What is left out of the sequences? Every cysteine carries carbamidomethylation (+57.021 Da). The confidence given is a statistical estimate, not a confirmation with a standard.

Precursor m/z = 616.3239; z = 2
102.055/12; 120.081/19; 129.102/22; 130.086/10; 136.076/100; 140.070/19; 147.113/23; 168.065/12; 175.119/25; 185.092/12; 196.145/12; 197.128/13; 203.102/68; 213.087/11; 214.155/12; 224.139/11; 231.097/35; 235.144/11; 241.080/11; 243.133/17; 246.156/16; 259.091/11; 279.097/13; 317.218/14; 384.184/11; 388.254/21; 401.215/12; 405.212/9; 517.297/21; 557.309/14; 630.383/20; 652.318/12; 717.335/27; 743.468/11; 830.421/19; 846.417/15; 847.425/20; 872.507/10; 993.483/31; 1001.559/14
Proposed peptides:
1) TEEELIEAGIK	99%
Modifications: none
Mass error: -0.9 ppm
Matched intensity: 38%
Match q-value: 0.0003
Protein match: Dihydrolipoyl dehydrogenase (DLDH, B7FVM3)
Position in protein: 397-407
Residues whose order the peaks leave open: T1-E2, G9-I10
Fragment matches: 147.113 is y1 +K, 317.218 is y3 +GI, 388.254 is y4 +A, 517.297 is y5 +E, 630.383 is y6 +I, 743.468 is y7 +L, 872.507 is y8 +E, 1001.559 is y9 +E, 231.097 is b2 +TE, 129.102 is y1-H2O, 130.086 is y1-NH3, 213.087 is b2-H2O, 203.102 is a2, 102.055 is immonium E

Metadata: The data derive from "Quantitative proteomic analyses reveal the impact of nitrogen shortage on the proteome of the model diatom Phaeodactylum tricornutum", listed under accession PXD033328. Species sampled: Phaeodactylum tricornutum. The sample: strain: Pt1 CCMP2561; material: cells; time: 7 days. The sample was digested using trypsin. Fragmentation: HCD; instrument: Q Exactive HF.